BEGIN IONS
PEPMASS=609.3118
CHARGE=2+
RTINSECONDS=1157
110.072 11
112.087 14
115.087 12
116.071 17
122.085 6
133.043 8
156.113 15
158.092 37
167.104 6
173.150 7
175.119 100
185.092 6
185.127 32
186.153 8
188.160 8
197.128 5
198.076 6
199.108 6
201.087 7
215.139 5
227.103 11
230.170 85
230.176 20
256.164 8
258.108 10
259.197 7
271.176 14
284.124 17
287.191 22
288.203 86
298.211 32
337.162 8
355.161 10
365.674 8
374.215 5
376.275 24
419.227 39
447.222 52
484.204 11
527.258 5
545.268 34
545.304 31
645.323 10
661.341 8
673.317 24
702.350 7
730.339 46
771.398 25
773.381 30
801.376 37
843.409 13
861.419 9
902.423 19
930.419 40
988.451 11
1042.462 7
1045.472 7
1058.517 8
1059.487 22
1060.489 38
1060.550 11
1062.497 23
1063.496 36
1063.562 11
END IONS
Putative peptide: [TMT6plex]-GC[Carbamidomethyl]PEGAELR 99%
Modified residues: a TMT 6/10/11-plex tag on the N-terminus and carbamidomethylation on C2 | Chemical formula: C47[13C]4H85N14[15N]O17S | Error: +1.4 ppm | Matched intensity: 61% | Bond coverage: 7 of 8 | Species: Homo sapiens | Cleavage: one end was not made by the enzyme | Order not fixed by the main ion series: P3-E4
Peak identities:
m/z 112.09: imm R-NH3
m/z 133.04: imm C(cam)
m/z 158.09: y1-NH3
m/z 175.12: y1
m/z 199.11: int PE-CO
m/z 201.09: int AE
m/z 227.10: int PE
m/z 230.17: tag ion
m/z 258.11: int EGA
m/z 259.20: a1
m/z 271.18: y2-NH3
m/z 284.12: int PEG
m/z 287.19: b1
m/z 288.20: y2
m/z 355.16: int PEGA
m/z 419.23: a2
m/z 447.22: b2
m/z 484.20: int PEGAE
m/z 545.30: y5
m/z 645.32: a4
m/z 673.32: b4
m/z 730.34: b5
m/z 771.40: y7
m/z 773.38: a6
m/z 801.38: b6
m/z 902.42: a7
m/z 930.42: b7

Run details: The sample analysed here came from Homo sapiens. Experimental condition: run type: fraction series; material: cells; fraction: 1. Proteins were subjected to digestion with trypsin. The measurements used Q Exactive HF as the mass spectrometer and HCD for fragmentation.